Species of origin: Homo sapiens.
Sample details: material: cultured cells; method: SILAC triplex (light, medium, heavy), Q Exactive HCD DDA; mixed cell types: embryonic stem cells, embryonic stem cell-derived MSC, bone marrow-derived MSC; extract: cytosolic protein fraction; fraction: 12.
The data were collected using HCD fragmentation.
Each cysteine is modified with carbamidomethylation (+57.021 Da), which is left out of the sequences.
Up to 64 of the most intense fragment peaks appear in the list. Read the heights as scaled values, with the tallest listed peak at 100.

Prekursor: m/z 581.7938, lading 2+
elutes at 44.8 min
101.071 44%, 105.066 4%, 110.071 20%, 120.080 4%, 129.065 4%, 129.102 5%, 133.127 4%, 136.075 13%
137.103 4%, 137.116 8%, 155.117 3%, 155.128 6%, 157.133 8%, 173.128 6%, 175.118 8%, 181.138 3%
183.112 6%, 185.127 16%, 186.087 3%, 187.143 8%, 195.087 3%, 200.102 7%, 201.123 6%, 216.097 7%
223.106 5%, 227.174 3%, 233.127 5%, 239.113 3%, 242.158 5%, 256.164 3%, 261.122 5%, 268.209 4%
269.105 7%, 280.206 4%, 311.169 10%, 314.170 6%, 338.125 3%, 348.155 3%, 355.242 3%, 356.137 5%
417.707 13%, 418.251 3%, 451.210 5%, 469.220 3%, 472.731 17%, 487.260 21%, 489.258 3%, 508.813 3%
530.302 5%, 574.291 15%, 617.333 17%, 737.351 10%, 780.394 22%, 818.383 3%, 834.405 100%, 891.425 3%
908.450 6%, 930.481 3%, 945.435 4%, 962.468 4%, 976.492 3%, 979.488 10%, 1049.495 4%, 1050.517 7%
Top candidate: ISQPYSPAGSR, probability 99%
Chemical formula: C50H79N15O17; Calculated mass: 1161.5778 Da; Mass error: -4.1 ppm; Cleavages seen: 7 of 10; Order not shown by the fragments: P7-S10
Interpreted peaks:
| m/z | ion |
|---|---|
| 101.071 | immonium Q |
| 129.065 | internal-AG |
| 136.075 | immonium Y |
| 173.128 | a2 |
| 175.118 | y1 |
| 183.112 | b2-H2O |
| 201.123 | b2 |
| 216.097 | internal-SQ |
| 233.127 | internal-PY-CO |
| 261.122 | internal-PY |
| 311.169 | b3-H2O |
| 348.155 | internal-PYS |
| 417.707 | y8 2+ |
| 472.731 | y9-H2O 2+ |
| 487.260 | y5 |
| 574.291 | y6 |
| 737.351 | y7 |
| 834.405 | y8 |
| 945.435 | y9-NH3 |
| 962.468 | y9 |
| 1049.495 | y10 |